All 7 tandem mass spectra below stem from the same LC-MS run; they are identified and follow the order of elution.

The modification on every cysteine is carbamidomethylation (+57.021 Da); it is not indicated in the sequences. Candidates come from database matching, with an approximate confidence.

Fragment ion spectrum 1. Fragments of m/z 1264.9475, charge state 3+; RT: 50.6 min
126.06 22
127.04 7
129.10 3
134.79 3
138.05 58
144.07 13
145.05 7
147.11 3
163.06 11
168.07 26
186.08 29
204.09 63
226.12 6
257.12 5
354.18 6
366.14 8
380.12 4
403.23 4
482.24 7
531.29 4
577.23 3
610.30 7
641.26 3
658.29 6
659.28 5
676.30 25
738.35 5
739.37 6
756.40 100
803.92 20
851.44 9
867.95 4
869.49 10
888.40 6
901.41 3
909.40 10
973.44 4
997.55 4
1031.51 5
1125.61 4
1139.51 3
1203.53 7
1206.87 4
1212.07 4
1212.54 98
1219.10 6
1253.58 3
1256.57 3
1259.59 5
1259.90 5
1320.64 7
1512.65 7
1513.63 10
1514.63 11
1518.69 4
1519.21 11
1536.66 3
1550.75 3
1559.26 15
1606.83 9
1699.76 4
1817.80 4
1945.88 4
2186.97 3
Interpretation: METTNVPQSTNQQQQSQQQPQQQQQIPQQQQK (90%)
Calculated monoisotopic mass: 3791.7881 Da; Precursor mass error: +8.6 ppm; Explained intensity: 34%; Order not shown by the fragments: M1-N5, P7-Q8, S9-N11, Q12-Q18, P20-Q23, P27-Q28
Ions assigned:
126.06 22 unassigned
127.04 7 unassigned
129.10 3 y1-H2O
134.79 3 unassigned
138.05 58 unassigned
144.07 13 unassigned
145.05 7 unassigned
147.11 3 y1
163.06 11 unassigned
168.07 26 unassigned
186.08 29 unassigned
204.09 63 unassigned
226.12 6 unassigned
257.12 5 unassigned
354.18 6 internal-QQP
366.14 8 unassigned
380.12 4 unassigned
403.23 4 y3
482.24 7 internal-QQQP
531.29 4 y4
577.23 3 b5
610.30 7 internal-PQQQQ
641.26 3 unassigned
658.29 6 b6-H2O
659.28 5 b6-NH3
676.30 25 b6
738.35 5 unassigned
739.37 6 y6-NH3
756.40 100 y6
803.92 20 y13^2
851.44 9 unassigned
867.95 4 y14^2
869.49 10 y7
888.40 6 unassigned
901.41 3 b8
909.40 10 unassigned
973.44 4 unassigned
997.55 4 y8
1031.51 5 unassigned
1125.61 4 y9
1139.51 3 unassigned
1203.53 7 b11
1206.87 4 unassigned
1212.07 4 unassigned
1212.54 98 unassigned
1219.10 6 unassigned
1253.58 3 unassigned
1256.57 3 unassigned
1259.59 5 unassigned
1259.90 5 unassigned
1320.64 7 unassigned
1512.65 7 unassigned
1513.63 10 unassigned
1514.63 11 unassigned
1518.69 4 unassigned
1519.21 11 unassigned
1536.66 3 unassigned
1550.75 3 y26-NH3^2
1559.26 15 y26^2
1606.83 9 y13
1699.76 4 unassigned
1817.80 4 unassigned
1945.88 4 unassigned
2186.97 3 b19

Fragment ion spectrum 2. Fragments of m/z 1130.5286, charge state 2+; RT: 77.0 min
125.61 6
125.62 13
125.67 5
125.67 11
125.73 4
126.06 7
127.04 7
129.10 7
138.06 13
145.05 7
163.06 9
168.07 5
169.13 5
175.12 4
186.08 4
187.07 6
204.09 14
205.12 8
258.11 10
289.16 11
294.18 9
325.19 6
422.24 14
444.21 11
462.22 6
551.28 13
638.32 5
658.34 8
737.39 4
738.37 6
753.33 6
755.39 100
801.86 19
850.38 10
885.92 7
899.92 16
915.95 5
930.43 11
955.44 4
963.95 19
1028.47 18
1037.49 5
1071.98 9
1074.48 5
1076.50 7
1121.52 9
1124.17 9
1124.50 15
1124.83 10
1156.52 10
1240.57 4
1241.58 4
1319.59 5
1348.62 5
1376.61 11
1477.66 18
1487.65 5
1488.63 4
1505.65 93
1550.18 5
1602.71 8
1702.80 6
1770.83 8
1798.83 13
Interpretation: GEAGDKSERPEGYEPPVQESV (99%)
Calculated monoisotopic mass: 2259.0291 Da; Precursor mass error: +6.0 ppm; Explained intensity: 72%; Order not shown by the fragments: G1-E2, G4-D5, S7-R9, P10-E11, G12-Y13
Ions assigned:
125.61 6 unassigned
125.62 13 unassigned
125.67 5 unassigned
125.67 11 unassigned
125.73 4 unassigned
126.06 7 unassigned
127.04 7 unassigned
129.10 7 unassigned
138.06 13 unassigned
145.05 7 unassigned
163.06 9 unassigned
168.07 5 unassigned
169.13 5 unassigned
175.12 4 unassigned
186.08 4 unassigned
187.07 6 b2
204.09 14 unassigned
205.12 8 y2
258.11 10 b3
289.16 11 unassigned
294.18 9 internal-PPV
325.19 6 internal-PVQ
422.24 14 internal-PPVQ
444.21 11 y4-H2O
462.22 6 y4
551.28 13 internal-PPVQE
638.32 5 internal-PPVQES
658.34 8 y6
737.39 4 y7-H2O
738.37 6 y7-NH3
753.33 6 b14^2
755.39 100 y7
801.86 19 b15^2
850.38 10 b16^2
885.92 7 unassigned
899.92 16 b17^2
915.95 5 y16^2
930.43 11 b9
955.44 4 b18-NH3^2
963.95 19 b18^2
1028.47 18 b19^2
1037.49 5 y19^2
1071.98 9 b20^2
1074.48 5 unassigned
1076.50 7 unassigned
1121.52 9 precursor-H2O^2
1124.17 9 unassigned
1124.50 15 unassigned
1124.83 10 unassigned
1156.52 10 b11
1240.57 4 unassigned
1241.58 4 unassigned
1319.59 5 unassigned
1348.62 5 a13
1376.61 11 b13
1477.66 18 a14
1487.65 5 b14-H2O
1488.63 4 b14-NH3
1505.65 93 b14
1550.18 5 unassigned
1602.71 8 b15
1702.80 6 y15
1770.83 8 a17
1798.83 13 b17

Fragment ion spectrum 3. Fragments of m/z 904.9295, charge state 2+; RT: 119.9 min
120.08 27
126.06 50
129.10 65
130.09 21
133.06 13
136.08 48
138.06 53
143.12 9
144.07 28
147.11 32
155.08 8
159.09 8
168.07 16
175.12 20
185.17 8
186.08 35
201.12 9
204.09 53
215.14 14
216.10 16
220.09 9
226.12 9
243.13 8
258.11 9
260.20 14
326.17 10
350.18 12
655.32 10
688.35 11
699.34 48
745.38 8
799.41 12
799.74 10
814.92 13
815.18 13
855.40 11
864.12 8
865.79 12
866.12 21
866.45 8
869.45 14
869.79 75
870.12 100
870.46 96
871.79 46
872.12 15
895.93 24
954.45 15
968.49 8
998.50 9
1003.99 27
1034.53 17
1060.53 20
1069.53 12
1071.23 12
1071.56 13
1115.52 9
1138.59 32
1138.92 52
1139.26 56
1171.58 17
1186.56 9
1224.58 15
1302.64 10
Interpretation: ELTYMHSEGIMAGELK (90%)
Calculated monoisotopic mass: 1807.8485 Da; Precursor mass error: -2.2 ppm; Explained intensity: 19%; Order not shown by the fragments: E1-L2, T3-Y4, S7-E14
Ions assigned:
120.08 27 unassigned
126.06 50 unassigned
129.10 65 y1-H2O
130.09 21 y1-NH3
133.06 13 unassigned
136.08 48 imm Y
138.06 53 unassigned
143.12 9 unassigned
144.07 28 unassigned
147.11 32 y1
155.08 8 unassigned
159.09 8 unassigned
168.07 16 unassigned
175.12 20 unassigned
185.17 8 unassigned
186.08 35 unassigned
201.12 9 unassigned
204.09 53 unassigned
215.14 14 a2
216.10 16 unassigned
220.09 9 unassigned
226.12 9 unassigned
243.13 8 b2
258.11 9 unassigned
260.20 14 y2
326.17 10 b3-H2O
350.18 12 unassigned
655.32 10 unassigned
688.35 11 unassigned
699.34 48 unassigned
745.38 8 unassigned
799.41 12 unassigned
799.74 10 unassigned
814.92 13 unassigned
815.18 13 unassigned
855.40 11 unassigned
864.12 8 unassigned
865.79 12 unassigned
866.12 21 unassigned
866.45 8 unassigned
869.45 14 unassigned
869.79 75 unassigned
870.12 100 unassigned
870.46 96 unassigned
871.79 46 unassigned
872.12 15 unassigned
895.93 24 precursor-H2O^2
954.45 15 unassigned
968.49 8 unassigned
998.50 9 unassigned
1003.99 27 unassigned
1034.53 17 y10
1060.53 20 unassigned
1069.53 12 unassigned
1071.23 12 unassigned
1071.56 13 unassigned
1115.52 9 unassigned
1138.59 32 unassigned
1138.92 52 unassigned
1139.26 56 unassigned
1171.58 17 y11
1186.56 9 unassigned
1224.58 15 unassigned
1302.64 10 y12

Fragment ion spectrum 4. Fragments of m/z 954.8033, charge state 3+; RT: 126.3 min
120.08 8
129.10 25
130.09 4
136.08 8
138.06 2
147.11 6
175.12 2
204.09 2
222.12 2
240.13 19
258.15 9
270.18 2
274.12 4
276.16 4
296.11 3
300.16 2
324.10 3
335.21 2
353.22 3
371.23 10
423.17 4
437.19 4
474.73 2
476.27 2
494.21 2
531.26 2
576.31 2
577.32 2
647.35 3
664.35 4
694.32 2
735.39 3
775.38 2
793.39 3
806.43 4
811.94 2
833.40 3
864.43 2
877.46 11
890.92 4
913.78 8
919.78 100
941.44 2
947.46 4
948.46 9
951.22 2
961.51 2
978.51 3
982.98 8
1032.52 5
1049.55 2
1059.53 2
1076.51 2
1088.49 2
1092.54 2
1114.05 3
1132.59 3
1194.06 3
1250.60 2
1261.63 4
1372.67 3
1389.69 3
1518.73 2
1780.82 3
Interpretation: EKLCYVALDFEQEMQTAAASTSLEK (99%)
Calculated monoisotopic mass: 2861.3463 Da; Precursor mass error: +14.6 ppm; Explained intensity: 43%; Order not shown by the fragments: E1-K2, L8-D9, F10-Q15, S22-L23
Ions assigned:
120.08 8 imm F
129.10 25 y1-H2O
130.09 4 y1-NH3
136.08 8 imm Y
138.06 2 unassigned
147.11 6 y1
175.12 2 unassigned
204.09 2 unassigned
222.12 2 unassigned
240.13 19 b2-H2O
258.15 9 b2
270.18 2 unassigned
274.12 4 unassigned
276.16 4 y2
296.11 3 unassigned
300.16 2 internal-ALD
324.10 3 unassigned
335.21 2 unassigned
353.22 3 b3-H2O
371.23 10 b3
423.17 4 internal-CYV
437.19 4 internal-LCY
474.73 2 unassigned
476.27 2 y4
494.21 2 internal-CYVA
531.26 2 b4
576.31 2 unassigned
577.32 2 y5
647.35 3 unassigned
664.35 4 y6
694.32 2 b5
735.39 3 y7
775.38 2 b6-H2O
793.39 3 b6
806.43 4 y8
811.94 2 unassigned
833.40 3 unassigned
864.43 2 b7
877.46 11 y9
890.92 4 unassigned
913.78 8 unassigned
919.78 100 unassigned
941.44 2 unassigned
947.46 4 unassigned
948.46 9 unassigned
951.22 2 unassigned
961.51 2 unassigned
978.51 3 y10
982.98 8 unassigned
1032.52 5 unassigned
1049.55 2 unassigned
1059.53 2 unassigned
1076.51 2 y20-NH3^2
1088.49 2 unassigned
1092.54 2 b9
1114.05 3 unassigned
1132.59 3 unassigned
1194.06 3 b21^2
1250.60 2 unassigned
1261.63 4 unassigned
1372.67 3 unassigned
1389.69 3 unassigned
1518.73 2 unassigned
1780.82 3 unassigned

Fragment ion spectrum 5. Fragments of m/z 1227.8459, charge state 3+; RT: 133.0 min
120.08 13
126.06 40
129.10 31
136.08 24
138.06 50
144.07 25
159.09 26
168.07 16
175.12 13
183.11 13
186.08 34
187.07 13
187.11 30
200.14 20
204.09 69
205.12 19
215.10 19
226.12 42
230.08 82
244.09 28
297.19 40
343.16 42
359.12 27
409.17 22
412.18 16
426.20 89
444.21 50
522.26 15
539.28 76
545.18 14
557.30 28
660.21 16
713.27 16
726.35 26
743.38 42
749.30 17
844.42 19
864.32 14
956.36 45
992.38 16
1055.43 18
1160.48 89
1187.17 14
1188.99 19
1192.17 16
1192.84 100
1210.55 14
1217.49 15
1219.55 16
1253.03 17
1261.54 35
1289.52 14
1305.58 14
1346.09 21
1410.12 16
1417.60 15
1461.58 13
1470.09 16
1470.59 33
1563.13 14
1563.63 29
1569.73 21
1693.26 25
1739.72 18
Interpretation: DNLTLWTSDMQGDGESADAEQKEPAQDGEDQDVS (90%)
Calculated monoisotopic mass: 3680.5180 Da; Precursor mass error: -0.6 ppm; Explained intensity: 52%; Order not shown by the fragments: D1-N2, S8-Q11, G12-K22, P24-A25, G28-D32, V33-S34
Ions assigned:
120.08 13 unassigned
126.06 40 unassigned
129.10 31 unassigned
136.08 24 unassigned
138.06 50 unassigned
144.07 25 unassigned
159.09 26 imm W
168.07 16 unassigned
175.12 13 unassigned
183.11 13 unassigned
186.08 34 unassigned
187.07 13 internal-GE
187.11 30 y2-H2O
200.14 20 unassigned
204.09 69 unassigned
205.12 19 y2
215.10 19 internal-DV
226.12 42 unassigned
230.08 82 b2
244.09 28 internal-QD
297.19 40 unassigned
343.16 42 b3
359.12 27 internal-DQD
409.17 22 unassigned
412.18 16 internal-PAQD
426.20 89 b4-H2O
444.21 50 b4
522.26 15 unassigned
539.28 76 b5-H2O
545.18 14 unassigned
557.30 28 b5
660.21 16 unassigned
713.27 16 unassigned
726.35 26 b6-NH3
743.38 42 b6
749.30 17 y7
844.42 19 b7
864.32 14 y8
956.36 45 unassigned
992.38 16 y9
1055.43 18 unassigned
1160.48 89 y11
1187.17 14 unassigned
1188.99 19 y23^2
1192.17 16 unassigned
1192.84 100 unassigned
1210.55 14 unassigned
1217.49 15 unassigned
1219.55 16 unassigned
1253.03 17 unassigned
1261.54 35 b23^2
1289.52 14 y12
1305.58 14 b11
1346.09 21 unassigned
1410.12 16 unassigned
1417.60 15 unassigned
1461.58 13 y28-NH3^2
1470.09 16 y28^2
1470.59 33 y28^2+i
1563.13 14 y29^2
1563.63 29 y29^2+i
1569.73 21 unassigned
1693.26 25 unassigned
1739.72 18 unassigned

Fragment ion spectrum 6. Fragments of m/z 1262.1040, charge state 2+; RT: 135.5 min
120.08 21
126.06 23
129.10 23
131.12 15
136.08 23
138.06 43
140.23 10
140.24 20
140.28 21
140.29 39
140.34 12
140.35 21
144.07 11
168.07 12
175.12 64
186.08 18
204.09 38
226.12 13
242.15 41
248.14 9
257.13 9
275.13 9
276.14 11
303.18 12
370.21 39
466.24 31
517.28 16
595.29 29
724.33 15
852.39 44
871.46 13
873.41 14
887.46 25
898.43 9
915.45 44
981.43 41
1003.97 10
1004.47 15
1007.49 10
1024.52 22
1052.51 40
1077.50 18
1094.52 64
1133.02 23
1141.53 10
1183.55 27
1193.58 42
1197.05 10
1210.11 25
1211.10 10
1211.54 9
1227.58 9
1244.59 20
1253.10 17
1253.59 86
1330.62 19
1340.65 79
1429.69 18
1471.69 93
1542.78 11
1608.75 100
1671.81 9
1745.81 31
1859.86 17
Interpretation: LQQFFNHHMFVLEQEEYQR (99%)
Calculated monoisotopic mass: 2522.1801 Da; Precursor mass error: +5.3 ppm; Explained intensity: 75%; Order not shown by the fragments: L1-Q2
Ions assigned:
120.08 21 imm F
126.06 23 unassigned
129.10 23 unassigned
131.12 15 unassigned
136.08 23 imm Y
138.06 43 unassigned
140.23 10 unassigned
140.24 20 unassigned
140.28 21 unassigned
140.29 39 unassigned
140.34 12 unassigned
140.35 21 unassigned
144.07 11 unassigned
168.07 12 unassigned
175.12 64 y1
186.08 18 unassigned
204.09 38 unassigned
226.12 13 unassigned
242.15 41 b2
248.14 9 internal-QF-CO
257.13 9 internal-QQ
275.13 9 internal-HH
276.14 11 internal-QF
303.18 12 y2
370.21 39 b3
466.24 31 y3
517.28 16 b4
595.29 29 y4
724.33 15 y5
852.39 44 y6
871.46 13 unassigned
873.41 14 y13^2
887.46 25 a7
898.43 9 b7-NH3
915.45 44 b7
981.43 41 y7
1003.97 10 y15^2
1004.47 15 y15^2+i
1007.49 10 unassigned
1024.52 22 a8
1052.51 40 b8
1077.50 18 y16^2
1094.52 64 y8
1133.02 23 y17-NH3^2
1141.53 10 y17^2
1183.55 27 b9
1193.58 42 y9
1197.05 10 y18-NH3^2
1210.11 25 unassigned
1211.10 10 unassigned
1211.54 9 unassigned
1227.58 9 unassigned
1244.59 20 unassigned
1253.10 17 precursor-H2O^2
1253.59 86 precursor-NH3^2
1330.62 19 b10
1340.65 79 y10
1429.69 18 b11
1471.69 93 y11
1542.78 11 b12
1608.75 100 y12
1671.81 9 b13
1745.81 31 y13
1859.86 17 y14

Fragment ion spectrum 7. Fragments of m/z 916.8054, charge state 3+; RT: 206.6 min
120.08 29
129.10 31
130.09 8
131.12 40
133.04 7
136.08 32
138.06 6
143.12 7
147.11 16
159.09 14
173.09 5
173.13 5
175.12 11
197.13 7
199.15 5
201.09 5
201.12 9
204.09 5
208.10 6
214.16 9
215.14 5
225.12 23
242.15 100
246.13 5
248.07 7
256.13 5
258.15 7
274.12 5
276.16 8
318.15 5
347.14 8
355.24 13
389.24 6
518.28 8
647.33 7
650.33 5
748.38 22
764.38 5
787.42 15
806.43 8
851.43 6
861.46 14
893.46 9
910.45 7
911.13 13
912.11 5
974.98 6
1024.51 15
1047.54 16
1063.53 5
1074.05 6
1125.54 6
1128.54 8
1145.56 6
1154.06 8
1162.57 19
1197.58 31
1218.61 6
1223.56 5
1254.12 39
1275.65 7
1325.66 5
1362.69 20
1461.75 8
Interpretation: LQISCVVEDDKVSIDWLTEEIEK (99%)
Calculated monoisotopic mass: 2747.3575 Da; Precursor mass error: +13.4 ppm; Explained intensity: 68%; Order not shown by the fragments: L1-Q2, D9-K11
Ions assigned:
120.08 29 unassigned
129.10 31 y1-H2O
130.09 8 y1-NH3
131.12 40 unassigned
133.04 7 imm C(cam)
136.08 32 unassigned
138.06 6 unassigned
143.12 7 unassigned
147.11 16 y1
159.09 14 imm W
173.09 5 unassigned
173.13 5 internal-IS-CO
175.12 11 unassigned
197.13 7 internal-LT-H2O
199.15 5 internal-VV
201.09 5 unassigned
201.12 9 internal-IS
204.09 5 unassigned
208.10 6 unassigned
214.16 9 a2
215.14 5 internal-LT
225.12 23 b2-NH3
242.15 100 b2
246.13 5 unassigned
248.07 7 internal-SC
256.13 5 unassigned
258.15 7 y2-H2O
274.12 5 unassigned
276.16 8 y2
318.15 5 unassigned
347.14 8 internal-SCV
355.24 13 b3
389.24 6 y3
518.28 8 y4
647.33 7 y5
650.33 5 unassigned
748.38 22 y6
764.38 5 unassigned
787.42 15 unassigned
806.43 8 unassigned
851.43 6 b15^2
861.46 14 y7
893.46 9 unassigned
910.45 7 y15^2
911.13 13 precursor-NH3^3
912.11 5 unassigned
974.98 6 y16^2
1024.51 15 y17^2
1047.54 16 y8
1063.53 5 unassigned
1074.05 6 y18^2
1125.54 6 unassigned
1128.54 8 unassigned
1145.56 6 unassigned
1154.06 8 y19^2
1162.57 19 y9
1197.58 31 y20^2
1218.61 6 unassigned
1223.56 5 unassigned
1254.12 39 y21^2
1275.65 7 y10
1325.66 5 unassigned
1362.69 20 y11
1461.75 8 y12

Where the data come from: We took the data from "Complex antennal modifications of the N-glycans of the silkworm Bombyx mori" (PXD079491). The specimen is from Bombyx mori. enzyme=trypsin. Spectra were recorded on Q Exactive HF using HCD fragmentation.